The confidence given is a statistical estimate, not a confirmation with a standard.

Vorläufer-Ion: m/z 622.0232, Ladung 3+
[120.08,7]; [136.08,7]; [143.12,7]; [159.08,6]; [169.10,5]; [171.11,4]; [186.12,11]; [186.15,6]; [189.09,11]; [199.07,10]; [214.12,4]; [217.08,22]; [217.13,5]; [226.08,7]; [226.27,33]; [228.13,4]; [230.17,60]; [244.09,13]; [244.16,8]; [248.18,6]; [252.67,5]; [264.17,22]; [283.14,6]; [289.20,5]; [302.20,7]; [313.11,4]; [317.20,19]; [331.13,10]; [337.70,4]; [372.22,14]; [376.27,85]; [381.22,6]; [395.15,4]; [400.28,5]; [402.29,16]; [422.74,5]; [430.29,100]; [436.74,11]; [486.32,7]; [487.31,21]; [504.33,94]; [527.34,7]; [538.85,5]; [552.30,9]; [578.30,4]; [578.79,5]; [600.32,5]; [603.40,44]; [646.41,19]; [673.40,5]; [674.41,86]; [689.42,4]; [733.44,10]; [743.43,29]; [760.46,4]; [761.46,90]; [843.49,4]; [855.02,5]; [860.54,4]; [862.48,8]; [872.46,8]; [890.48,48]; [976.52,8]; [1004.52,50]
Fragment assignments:
376.27,y1 +K(+229.16)
504.33,y2 +Q
252.67,y2^2
603.40,y3 +V
302.20,y3^2
860.54,y6 +VSA
317.20,b1 +(+229.16)-S
430.29,b2 +L
527.34,b3 +P
674.41,b4 +F
890.48,b6 +SE
1004.52,b7 +N
486.32,y2-H2O
487.31,y2-NH3
244.16,y2-NH3^2
743.43,b5-H2O
872.46,b6-H2O
289.20,a1
402.29,a2
646.41,a4
862.48,a6
976.52,a7
143.12,int. AV-CO
159.08,int. SA
171.11,int. AV
186.12,int. NV-CO
189.09,int. SE-CO
199.07,int. SE-H2O
214.12,int. NV
217.08,int. SE
226.08,int. EN-H2O
228.13,int. VQ
244.09,int. EN
313.11,int. SEN-H2O
331.13,int. SEN
120.08,F immonium
230.17,tag ion
Suggested sequence: (+229.16)-SLPFSENVSAVQK(+229.16)
Match probability: 99%
Could also be: nothing close
Elemental formula: C78[13C]8H140N18[15N]2O25 | Precursor mass error: -1.6 ppm | Bond coverage: 9 of 12 | Precursor neutral mass: 1863.048 Da

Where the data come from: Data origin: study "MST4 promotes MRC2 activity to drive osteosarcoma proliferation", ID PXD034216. The biological source of the sample is Homo sapiens. Experimental condition: strain: SaOS-2; material: osteosarcoma cells; tmt mix: MST4 overexpression and empty vector control, three replicates each. Proteins were subjected to digestion with trypsin. Fragmentation was carried out by HCD, with Orbitrap Fusion as the instrument.